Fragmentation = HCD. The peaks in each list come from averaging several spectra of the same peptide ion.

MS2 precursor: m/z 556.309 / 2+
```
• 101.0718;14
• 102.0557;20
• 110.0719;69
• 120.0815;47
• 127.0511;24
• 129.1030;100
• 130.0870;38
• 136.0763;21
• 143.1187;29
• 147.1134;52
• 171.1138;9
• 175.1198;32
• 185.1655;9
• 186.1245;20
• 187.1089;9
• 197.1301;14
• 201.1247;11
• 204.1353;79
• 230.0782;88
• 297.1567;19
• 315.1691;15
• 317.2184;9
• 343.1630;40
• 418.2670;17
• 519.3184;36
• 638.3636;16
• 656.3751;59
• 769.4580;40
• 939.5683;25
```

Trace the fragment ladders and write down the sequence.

The precursor appears at m/z 556.309 with charge 2+; its neutral mass is 1110.603 Da.

Beginning at water plus a proton (19.018), read the y ions from the C-terminus:
y1 147.1134: +128.0956 = K
y2 204.1353: +57.0219 = G
y3 317.2184: +113.0831 = L/I
y4 418.2670: +101.0486 = T
y5 519.3184: +101.0514 = T
y6 656.3751: +137.0567 = H
y7 769.4580: +113.0829 = L/I
y9 939.5683: +170.1103 = a gap that fits A + V, or G + L/I (order open)
Last y ion to MH+: 172.04 = a gap that fits D + G (order open)

b series (read from the N-terminus; start 1.007, a proton):
b2 230.0782: +229.0709 = a gap that fits D + N (order open)
b3 343.1630: +113.0848 = L/I

From b 230.0782, y 939.5683 and the neutral mass: 57.03 = G

Together the steps give <172.04>GLLHTTLGK, with each open stretch written as its mass. Each L may be isoleucine.

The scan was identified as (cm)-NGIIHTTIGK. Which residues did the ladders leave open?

- (cm)-N: calculated 172.048, observed 172.04
Its calculated mass is 1110.603 Da, and the precursor gives 1110.603.

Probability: 99%
Peak assignments:
ion	m/z
immonium H	110.0719
y(1)-H2O	129.1030
y(1)-NH3	130.0870
int. GI-CO	143.1187
y(1)	147.1134
int. GI	171.1138
y(2)-H2O	186.1245
y(2)-NH3	187.1089
y(2)	204.1353
b(2)	230.0782
b(5) 2+	297.1567
a(3)	315.1691
y(3)	317.2184
b(3)	343.1630
y(4)	418.2670
y(5)	519.3184
y(6)-H2O	638.3636
y(6)	656.3751
y(7)	769.4580
y(9)	939.5683